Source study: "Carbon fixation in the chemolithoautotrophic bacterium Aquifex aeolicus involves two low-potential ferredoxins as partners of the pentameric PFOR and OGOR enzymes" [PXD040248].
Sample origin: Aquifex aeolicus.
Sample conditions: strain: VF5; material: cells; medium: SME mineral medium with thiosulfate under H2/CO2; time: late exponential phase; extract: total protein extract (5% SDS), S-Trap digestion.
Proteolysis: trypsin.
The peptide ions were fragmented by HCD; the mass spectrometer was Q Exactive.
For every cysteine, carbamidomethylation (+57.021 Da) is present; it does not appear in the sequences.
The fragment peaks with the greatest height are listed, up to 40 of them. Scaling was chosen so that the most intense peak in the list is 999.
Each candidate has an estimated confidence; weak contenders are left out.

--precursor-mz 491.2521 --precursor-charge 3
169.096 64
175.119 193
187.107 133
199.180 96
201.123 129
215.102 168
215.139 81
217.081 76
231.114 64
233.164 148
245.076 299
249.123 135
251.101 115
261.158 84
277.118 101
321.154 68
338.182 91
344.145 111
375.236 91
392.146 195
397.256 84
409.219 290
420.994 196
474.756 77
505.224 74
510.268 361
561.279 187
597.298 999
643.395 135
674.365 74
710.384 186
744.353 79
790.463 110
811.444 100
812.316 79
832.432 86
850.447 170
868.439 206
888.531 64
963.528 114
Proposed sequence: VDEFLGTLSTAYR
Reliability: 99%
Elemental formula: C66H102N16O22 | Theoretical neutral mass: 1470.7355 Da | Protein match: ATP synthase subunit delta (atpH, O67527) | Position in protein: 29-41 | Species: Aquifex aeolicus
Interpreted peaks:
169.096 64 "unassigned"
175.119 193 "y1"
187.107 133 "a2"
199.180 96 "unassigned"
201.123 129 "int(LS)"
215.102 168 "b2"
215.139 81 "int(TL)"
217.081 76 "int(DE-CO)"
231.114 64 "unassigned"
233.164 148 "int(FL-CO)"
245.076 299 "int(DE)"
249.123 135 "int(EF-CO)"
251.101 115 "unassigned"
261.158 84 "int(FL)"
277.118 101 "int(EF)"
321.154 68 "y2-NH3"
338.182 91 "y2"
344.145 111 "b3"
375.236 91 "unassigned"
392.146 195 "int(DEF)"
397.256 84 "unassigned"
409.219 290 "y3"
420.994 196 "unassigned"
474.756 77 "unassigned"
505.224 74 "unassigned"
510.268 361 "y4"
561.279 187 "unassigned"
597.298 999 "y5"
643.395 135 "unassigned"
674.365 74 "unassigned"
710.384 186 "y6"
744.353 79 "b7-H2O"
790.463 110 "unassigned"
811.444 100 "unassigned"
812.316 79 "unassigned"
832.432 86 "unassigned"
850.447 170 "y8-H2O"
868.439 206 "unassigned"
888.531 64 "unassigned"
963.528 114 "y9-H2O"